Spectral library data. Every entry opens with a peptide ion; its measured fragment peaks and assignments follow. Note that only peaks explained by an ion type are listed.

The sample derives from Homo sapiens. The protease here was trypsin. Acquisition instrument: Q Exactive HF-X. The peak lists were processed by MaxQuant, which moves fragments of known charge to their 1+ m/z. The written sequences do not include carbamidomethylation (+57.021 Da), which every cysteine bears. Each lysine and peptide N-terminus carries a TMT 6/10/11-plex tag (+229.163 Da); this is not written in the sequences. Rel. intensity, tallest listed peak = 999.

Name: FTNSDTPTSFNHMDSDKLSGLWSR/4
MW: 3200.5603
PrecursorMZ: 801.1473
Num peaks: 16
110.071 999 immonium H
120.081 255 immonium F
175.119 243 y1
230.170 788 intact tag
377.239 129 b1
592.329 143 b3
794.389 761 b5
895.437 520 b6
1175.710 394 y8
1377.770 399 y10
1492.796 360 y11
1623.836 485 y12
1760.896 360 y13
1874.939 176 y14
2109.036 164 y16
2307.141 223 y18
Estimated confidence: 99%